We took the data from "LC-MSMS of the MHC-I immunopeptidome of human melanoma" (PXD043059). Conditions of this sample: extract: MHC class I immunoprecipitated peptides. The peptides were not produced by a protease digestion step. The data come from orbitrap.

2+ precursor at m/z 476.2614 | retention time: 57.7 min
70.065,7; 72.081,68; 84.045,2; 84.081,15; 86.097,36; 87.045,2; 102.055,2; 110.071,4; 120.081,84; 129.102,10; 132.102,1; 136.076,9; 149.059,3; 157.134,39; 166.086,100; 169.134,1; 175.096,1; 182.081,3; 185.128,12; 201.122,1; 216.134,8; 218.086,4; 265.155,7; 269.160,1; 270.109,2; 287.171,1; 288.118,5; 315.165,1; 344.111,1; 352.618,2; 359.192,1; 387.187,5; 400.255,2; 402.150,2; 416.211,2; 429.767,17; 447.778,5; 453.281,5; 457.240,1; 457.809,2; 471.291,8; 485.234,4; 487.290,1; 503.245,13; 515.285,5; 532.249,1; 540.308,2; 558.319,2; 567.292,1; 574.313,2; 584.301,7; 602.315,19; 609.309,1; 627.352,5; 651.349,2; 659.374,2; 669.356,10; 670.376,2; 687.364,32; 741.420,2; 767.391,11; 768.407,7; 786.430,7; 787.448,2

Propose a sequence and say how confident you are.
ALSKASEVF (confidence 0.98)

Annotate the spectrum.
166.086 (y1) | 265.155 (y2) | 767.391 (y7) | 185.128 (b2) | 400.255 (b4) | 471.291 (b5) | 558.319 (b6) | 687.364 (b7) | 786.430 (b8) | 453.281 (b5-18) | 540.308 (b6-18) | 669.356 (b7-18) | 157.134 (a2) | 659.374 (a7) | 201.122 (int. LS) | 216.134 (int. SK) | 269.160 (int. SKA-18) | 270.109 (int. ASE-18) | 287.171 (int. SKA) | 288.118 (int. ASE) | 387.187 (int. ASEV) | 416.211 (int. KASE) | 72.081 (immonium V) | 84.045 (immonium E-18) | 84.081 (immonium K-17) | 86.097 (immonium L/I) | 102.055 (immonium E) | 120.081 (immonium F)

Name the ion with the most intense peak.
m/z 166.086 is assigned as y1, that is, the last residue (F), charge 1+.

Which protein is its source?
Probable E3 ubiquitin-protein ligase HERC4 (HERC4, Q5GLZ8), residues 151 to 159.